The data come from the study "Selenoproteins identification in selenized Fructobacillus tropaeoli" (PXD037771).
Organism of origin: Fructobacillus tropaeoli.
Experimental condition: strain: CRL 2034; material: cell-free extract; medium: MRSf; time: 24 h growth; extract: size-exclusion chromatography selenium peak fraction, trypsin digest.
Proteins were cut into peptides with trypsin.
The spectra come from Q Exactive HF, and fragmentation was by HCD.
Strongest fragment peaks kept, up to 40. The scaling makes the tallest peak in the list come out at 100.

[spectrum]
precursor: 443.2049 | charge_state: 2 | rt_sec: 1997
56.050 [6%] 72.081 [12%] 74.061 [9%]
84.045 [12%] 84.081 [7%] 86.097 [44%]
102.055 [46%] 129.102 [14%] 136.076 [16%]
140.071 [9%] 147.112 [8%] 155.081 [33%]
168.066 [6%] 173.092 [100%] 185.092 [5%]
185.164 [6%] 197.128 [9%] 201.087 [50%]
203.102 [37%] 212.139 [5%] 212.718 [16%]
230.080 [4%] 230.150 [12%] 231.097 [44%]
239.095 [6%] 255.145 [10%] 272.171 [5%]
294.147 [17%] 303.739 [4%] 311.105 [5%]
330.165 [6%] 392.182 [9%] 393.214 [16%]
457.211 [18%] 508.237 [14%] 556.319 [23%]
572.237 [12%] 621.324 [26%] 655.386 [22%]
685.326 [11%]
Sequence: AELDYM[Oxidation]K
ID confidence: 0.99
Other possibilities: n/a
Elemental formula: C38H60N8O14S | Calculated monoisotopic mass: 884.3950 Da | Cleavages seen: 5 of 6 | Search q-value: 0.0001
Ion assignments: 173.092 is a2, 201.087 is b2, 102.055 is E immonium, 86.097 is L/I immonium, 621.324 is y5-CH4SO, 457.211 is y3, 294.147 is y2, 393.214 is y3-CH4SO, 136.076 is Y immonium, 129.102 is y1-H2O, 508.237 is y4-CH4SO, 84.045 is E-H2O immonium, 572.237 is y4, 230.150 is y2-CH4SO, 685.326 is y5, 392.182 is internal LDY, 147.112 is y1, 84.081 is K-NH3 immonium